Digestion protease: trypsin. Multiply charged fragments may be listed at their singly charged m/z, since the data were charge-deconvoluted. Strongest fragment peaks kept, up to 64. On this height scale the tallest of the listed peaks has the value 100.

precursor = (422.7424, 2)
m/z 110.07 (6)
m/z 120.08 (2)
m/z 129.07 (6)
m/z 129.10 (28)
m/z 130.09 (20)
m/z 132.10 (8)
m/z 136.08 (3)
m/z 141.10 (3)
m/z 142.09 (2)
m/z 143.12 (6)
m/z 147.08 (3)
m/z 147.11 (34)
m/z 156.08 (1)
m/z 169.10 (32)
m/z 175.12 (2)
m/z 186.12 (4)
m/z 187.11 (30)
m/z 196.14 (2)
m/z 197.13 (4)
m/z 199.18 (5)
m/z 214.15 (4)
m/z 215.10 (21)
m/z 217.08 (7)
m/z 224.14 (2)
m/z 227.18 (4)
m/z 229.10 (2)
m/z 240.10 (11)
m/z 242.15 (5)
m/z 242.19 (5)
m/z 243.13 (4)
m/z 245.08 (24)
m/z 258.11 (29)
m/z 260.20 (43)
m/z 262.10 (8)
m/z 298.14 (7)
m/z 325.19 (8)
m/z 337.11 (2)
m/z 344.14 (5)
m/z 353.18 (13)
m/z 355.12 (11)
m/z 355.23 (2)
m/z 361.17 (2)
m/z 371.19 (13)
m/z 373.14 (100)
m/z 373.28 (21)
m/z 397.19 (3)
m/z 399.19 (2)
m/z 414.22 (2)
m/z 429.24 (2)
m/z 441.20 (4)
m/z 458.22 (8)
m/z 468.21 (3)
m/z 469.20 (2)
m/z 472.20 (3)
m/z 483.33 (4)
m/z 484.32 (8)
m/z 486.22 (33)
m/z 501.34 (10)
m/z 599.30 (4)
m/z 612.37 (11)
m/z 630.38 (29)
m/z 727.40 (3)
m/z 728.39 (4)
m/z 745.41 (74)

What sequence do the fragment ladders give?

From precursor m/z 422.7424 and charge 2+, the neutral mass comes to 843.470 Da.

Here is the y series, read from the C-terminus and starting from water plus a proton (19.018):
y1 147.11: +128.09 = K
y2 260.20: +113.09 = L/I
y3 373.28: +113.08 = L/I
y4 501.34: +128.06 = Q
y5 630.38: +129.04 = E
y6 745.41: +115.03 = D
Step from the final y ion to the whole peptide (MH+): 99.07 = V

Stepping through the b ions from the N-terminus, beginning from a proton (1.007):
b2 215.10: +214.09 = a gap that fits D + V (order open)
b3 344.14: +129.04 = E
b4 472.20: +128.06 = Q
Delta (MH+ - H2O - last b): 354.27 = an unread stretch

So the match is VDEQILK, and its mass works out to 843.470 Da. The ladders do not distinguish L from I.

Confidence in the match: firm, 99%
Assignments: y1-H2O (129.10), y1-NH3 (130.09), y1 (147.11), a2 (187.11), internal IL-CO (199.18), internal QI-CO (214.15), b2 (215.10), internal DE-CO (217.08), internal IL (227.18), internal EQ-H2O (240.10), internal QI (242.15), y2-H2O (242.19), internal DE (245.08), internal EQ (258.11), y2 (260.20), b3 (344.14), internal EQI-H2O (353.18), internal DEQ-H2O (355.12), internal QIL (355.23), internal EQI (371.19), internal DEQ (373.14), y3 (373.28), b4 (472.20), y4-H2O (483.33), y4-NH3 (484.32), internal DEQI (486.22), y4 (501.34), y5-H2O (612.37), y5 (630.38), y6-H2O (727.40), y6-NH3 (728.39), y6 (745.41)